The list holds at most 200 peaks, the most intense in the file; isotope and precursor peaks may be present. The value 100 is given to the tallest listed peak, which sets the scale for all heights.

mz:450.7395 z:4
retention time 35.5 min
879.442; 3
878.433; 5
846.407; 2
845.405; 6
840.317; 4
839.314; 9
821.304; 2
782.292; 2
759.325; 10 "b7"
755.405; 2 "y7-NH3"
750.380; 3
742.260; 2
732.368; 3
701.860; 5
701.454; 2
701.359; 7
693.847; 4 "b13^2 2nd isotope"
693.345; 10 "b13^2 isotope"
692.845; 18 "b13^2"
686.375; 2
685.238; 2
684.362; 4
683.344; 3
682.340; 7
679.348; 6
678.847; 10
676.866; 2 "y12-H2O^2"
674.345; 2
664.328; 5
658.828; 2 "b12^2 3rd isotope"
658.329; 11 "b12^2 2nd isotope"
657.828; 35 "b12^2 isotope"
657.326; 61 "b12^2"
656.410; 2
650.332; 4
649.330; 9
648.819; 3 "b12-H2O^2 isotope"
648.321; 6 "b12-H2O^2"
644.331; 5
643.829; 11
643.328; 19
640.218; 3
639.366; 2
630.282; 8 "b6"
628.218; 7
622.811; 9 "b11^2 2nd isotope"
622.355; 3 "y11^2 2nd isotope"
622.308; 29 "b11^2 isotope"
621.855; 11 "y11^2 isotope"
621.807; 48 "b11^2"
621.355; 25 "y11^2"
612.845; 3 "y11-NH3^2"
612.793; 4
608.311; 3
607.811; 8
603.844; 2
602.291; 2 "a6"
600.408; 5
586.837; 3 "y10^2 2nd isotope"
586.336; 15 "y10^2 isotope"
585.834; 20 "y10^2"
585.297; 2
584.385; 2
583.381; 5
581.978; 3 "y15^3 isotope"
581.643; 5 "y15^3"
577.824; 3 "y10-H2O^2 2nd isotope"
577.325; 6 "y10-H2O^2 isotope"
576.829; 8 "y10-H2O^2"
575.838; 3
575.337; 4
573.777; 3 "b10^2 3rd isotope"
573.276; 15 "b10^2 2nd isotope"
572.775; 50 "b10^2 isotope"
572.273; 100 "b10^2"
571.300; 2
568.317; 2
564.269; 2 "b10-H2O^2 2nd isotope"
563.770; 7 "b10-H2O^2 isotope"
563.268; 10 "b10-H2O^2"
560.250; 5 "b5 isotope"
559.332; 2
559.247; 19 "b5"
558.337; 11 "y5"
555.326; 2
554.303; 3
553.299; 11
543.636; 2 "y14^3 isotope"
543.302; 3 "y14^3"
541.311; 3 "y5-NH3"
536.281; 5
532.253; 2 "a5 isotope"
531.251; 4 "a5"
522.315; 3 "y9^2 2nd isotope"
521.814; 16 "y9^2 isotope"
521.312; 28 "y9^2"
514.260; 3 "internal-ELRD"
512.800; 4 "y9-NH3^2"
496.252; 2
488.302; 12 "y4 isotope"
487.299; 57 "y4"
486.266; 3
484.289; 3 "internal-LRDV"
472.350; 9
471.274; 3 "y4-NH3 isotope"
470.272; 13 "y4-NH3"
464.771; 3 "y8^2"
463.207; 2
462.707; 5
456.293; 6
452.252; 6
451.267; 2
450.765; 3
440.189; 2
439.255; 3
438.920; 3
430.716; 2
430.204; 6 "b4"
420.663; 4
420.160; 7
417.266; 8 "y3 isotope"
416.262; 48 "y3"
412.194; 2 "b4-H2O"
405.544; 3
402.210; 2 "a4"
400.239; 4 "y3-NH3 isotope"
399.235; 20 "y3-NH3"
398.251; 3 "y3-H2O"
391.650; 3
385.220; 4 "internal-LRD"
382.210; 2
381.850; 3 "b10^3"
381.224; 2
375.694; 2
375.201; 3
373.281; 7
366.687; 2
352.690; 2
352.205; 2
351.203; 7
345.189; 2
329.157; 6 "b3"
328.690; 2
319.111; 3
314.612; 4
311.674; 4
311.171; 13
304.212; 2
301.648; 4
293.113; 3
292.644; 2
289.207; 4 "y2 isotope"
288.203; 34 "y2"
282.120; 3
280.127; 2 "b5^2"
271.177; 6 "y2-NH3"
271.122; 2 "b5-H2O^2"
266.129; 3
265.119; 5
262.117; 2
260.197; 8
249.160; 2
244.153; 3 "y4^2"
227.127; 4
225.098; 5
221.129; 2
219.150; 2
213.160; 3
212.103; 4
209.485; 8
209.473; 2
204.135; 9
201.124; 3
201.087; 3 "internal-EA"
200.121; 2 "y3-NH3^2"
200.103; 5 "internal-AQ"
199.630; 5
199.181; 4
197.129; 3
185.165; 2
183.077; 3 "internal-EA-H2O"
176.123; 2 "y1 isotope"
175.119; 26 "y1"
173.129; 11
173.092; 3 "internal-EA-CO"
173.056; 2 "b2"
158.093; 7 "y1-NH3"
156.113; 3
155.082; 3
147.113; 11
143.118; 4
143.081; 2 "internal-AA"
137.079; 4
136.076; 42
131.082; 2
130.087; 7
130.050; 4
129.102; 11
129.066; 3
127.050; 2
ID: GDRTEAELRDVAAQLR
Match probability: 99%
Mods: none | Theoretical neutral mass: 1798.9286 Da | Matched intensity: 64% | Bond coverage: 14 of 15 | From protein: 5-methyltetrahydropteroyltriglutamate--homocysteine methyltransferase (metE, Q0K0V6) | Position in protein: 28-43 | Precursor neutral mass: 1798.929 Da | Order not fixed by the main ion series: R9-D10

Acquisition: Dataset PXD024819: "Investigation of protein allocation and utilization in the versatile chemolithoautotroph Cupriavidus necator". The biological source of the sample is Cupriavidus necator H16. The sample: strain: H16 (DSM 428); genome: GCA_000009285.2; material: whole cells; setting: chemostat steady state; medium: minimal medium, ammonium limitation (fructose carbon source); dilution rate: 0.25 per hour. Proteins were digested with trypsin. Acquired on Q Exactive HF with HCD.